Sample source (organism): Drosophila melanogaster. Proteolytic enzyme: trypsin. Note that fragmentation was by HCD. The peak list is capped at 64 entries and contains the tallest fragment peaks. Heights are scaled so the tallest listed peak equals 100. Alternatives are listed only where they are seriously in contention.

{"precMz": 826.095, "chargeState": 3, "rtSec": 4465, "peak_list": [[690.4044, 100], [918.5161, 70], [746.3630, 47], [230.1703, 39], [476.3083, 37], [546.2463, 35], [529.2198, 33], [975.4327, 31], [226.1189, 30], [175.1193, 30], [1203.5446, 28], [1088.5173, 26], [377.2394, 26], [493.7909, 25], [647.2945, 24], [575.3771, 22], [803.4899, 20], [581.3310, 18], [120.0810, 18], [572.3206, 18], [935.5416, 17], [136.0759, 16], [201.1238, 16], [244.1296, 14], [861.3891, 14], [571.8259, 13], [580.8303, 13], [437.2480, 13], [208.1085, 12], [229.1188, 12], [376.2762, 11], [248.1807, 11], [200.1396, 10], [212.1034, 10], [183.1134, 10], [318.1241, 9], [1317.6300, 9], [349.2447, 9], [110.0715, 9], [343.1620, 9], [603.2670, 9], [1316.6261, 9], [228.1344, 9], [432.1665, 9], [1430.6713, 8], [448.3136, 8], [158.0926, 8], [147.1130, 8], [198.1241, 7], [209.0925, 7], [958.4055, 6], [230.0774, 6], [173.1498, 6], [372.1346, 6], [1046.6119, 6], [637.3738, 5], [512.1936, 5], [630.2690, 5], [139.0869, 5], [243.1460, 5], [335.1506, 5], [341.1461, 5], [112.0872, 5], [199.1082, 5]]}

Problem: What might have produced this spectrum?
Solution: FVVDLDK[+229.1629]NIDINDVTPNC[+57.0215]R
Chance of being right: 99%
Runners-up: -

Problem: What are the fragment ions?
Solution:
112.0872 → immonium R-NH3
120.0810 → immonium F
158.0926 → y1-NH3
175.1193 → y1
230.1703 → tag ion
318.1241 → y2-NH3
335.1506 → y2
343.1620 → int NID
372.1346 → int PNC[+57.0215]
432.1665 → y3-NH3
529.2198 → y4-NH3
546.2463 → y4
571.8259 → b8-H2O^2+
572.3206 → b8-NH3^2+
580.8303 → b8^2+
581.3310 → b8^2+ isotope
630.2690 → y5-NH3
637.3738 → b9^2+
647.2945 → y5
746.3630 → y6
861.3891 → y7
958.4055 → y8-NH3
975.4327 → y8
1046.6119 → b7
1088.5173 → y9
1203.5446 → y10
1316.6261 → y11
1317.6300 → y11 isotope
1430.6713 → y12

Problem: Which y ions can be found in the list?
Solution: y1, y2, y4, y5, y6, y7, y8, y9, y10, y11 and y12.